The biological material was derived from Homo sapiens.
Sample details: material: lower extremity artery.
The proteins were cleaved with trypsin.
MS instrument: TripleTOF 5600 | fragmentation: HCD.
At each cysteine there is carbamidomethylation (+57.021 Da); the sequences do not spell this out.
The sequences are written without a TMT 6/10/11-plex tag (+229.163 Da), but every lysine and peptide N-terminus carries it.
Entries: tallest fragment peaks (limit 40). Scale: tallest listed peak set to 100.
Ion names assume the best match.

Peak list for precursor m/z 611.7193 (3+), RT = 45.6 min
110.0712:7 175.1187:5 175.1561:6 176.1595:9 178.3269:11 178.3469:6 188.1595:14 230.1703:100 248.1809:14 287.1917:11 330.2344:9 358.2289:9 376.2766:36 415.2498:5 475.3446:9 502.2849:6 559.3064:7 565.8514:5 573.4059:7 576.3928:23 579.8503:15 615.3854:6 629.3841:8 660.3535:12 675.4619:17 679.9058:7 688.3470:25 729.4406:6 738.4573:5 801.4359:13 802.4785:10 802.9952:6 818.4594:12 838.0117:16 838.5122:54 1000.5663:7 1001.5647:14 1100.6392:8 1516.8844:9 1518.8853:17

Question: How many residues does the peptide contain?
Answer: 12 amino acid residues.

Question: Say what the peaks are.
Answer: 376.2766 [y1 +K] | 475.3446 [y2 +V] | 576.3928 [y3 +T] | 675.4619 [y4 +V] | 573.4059 [y6^2 +LK] | 738.4573 [y10^2] | 287.1917 [b1 +G] | 358.2289 [b2 +A] | 415.2498 [b3 +G] | 502.2849 [b4 +S] | 559.3064 [b5 +G] | 688.3470 [b6 +E] | 801.4359 [b7 +L] | 579.8503 [b8^2 +K] | 629.3841 [b9^2 +V] | 679.9058 [b10^2 +T] | 729.4406 [b11^2 +V] | 330.2344 [a2] | 660.3535 [a6] | 230.1703 [tag ion]

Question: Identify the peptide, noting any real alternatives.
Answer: GAGSGELKVTVK
Confidence: 99%

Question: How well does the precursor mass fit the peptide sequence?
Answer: Taking 611.7186 as the calculated m/z, the error equals +1.1 ppm.